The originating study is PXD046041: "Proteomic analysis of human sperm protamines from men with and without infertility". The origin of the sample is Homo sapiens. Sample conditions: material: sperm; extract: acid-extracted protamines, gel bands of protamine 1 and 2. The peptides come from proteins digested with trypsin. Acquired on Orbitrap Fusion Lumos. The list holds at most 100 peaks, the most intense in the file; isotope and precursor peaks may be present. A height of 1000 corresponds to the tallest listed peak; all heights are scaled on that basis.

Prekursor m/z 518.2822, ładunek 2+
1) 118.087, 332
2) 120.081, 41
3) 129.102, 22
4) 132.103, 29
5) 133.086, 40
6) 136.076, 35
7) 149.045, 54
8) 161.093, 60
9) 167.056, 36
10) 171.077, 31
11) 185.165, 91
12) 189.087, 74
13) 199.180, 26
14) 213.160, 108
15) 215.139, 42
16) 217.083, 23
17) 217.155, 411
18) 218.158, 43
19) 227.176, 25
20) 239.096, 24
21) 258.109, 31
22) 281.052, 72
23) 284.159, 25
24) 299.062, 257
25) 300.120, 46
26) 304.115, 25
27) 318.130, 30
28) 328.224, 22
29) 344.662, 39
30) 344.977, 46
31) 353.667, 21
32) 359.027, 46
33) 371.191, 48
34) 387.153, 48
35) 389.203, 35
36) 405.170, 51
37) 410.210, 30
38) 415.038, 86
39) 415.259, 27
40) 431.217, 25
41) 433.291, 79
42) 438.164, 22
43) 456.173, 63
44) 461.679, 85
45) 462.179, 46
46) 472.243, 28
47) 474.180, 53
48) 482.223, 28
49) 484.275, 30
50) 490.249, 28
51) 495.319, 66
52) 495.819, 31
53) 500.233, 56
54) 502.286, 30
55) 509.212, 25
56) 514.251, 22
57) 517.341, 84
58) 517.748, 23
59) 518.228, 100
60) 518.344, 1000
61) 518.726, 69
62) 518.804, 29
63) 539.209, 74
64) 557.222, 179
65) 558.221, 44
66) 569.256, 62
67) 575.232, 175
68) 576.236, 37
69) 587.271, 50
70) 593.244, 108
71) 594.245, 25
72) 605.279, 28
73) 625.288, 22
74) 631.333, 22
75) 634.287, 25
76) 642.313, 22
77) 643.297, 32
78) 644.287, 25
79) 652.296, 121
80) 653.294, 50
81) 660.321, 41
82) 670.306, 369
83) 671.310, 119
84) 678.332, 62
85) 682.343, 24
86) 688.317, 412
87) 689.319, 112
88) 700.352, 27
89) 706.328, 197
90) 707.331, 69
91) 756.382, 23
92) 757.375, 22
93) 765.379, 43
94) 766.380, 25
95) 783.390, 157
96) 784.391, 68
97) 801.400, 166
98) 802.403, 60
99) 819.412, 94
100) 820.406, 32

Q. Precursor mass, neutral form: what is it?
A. 1034.550 Da, from (m/z − 1.00728) × 2.

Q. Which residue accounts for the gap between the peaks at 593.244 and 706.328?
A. Subtraction gives 113.084, which matches the residue mass of leucine or isoleucine (L/I) (113.084).

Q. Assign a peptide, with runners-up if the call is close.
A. TSESSTILVV
Estimated confidence: 99%

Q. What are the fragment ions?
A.
118.087 → y1
161.093 → a2
171.077 → b2-H2O
189.087 → b2
217.155 → y2
218.158 → y2 13C
300.120 → b3-H2O
304.115 → internal-SES
318.130 → b3
328.224 → internal-TIL
387.153 → b4-H2O
389.203 → internal-SSTI
415.259 → internal-STIL
474.180 → b5-H2O
575.232 → b6-H2O
576.236 → b6-H2O 13C
593.244 → b6
594.245 → b6 13C
678.332 → a7
688.317 → b7-H2O
689.319 → b7-H2O 13C
706.328 → b7
707.331 → b7 13C
801.400 → b8-H2O
802.403 → b8-H2O 13C
819.412 → b8

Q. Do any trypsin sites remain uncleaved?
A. The peptide contains none.

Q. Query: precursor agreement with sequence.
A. The m/z calculates to 518.2821, so the error is +0.3 ppm.

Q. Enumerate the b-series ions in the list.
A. b2, b3, b6, b7 and b8.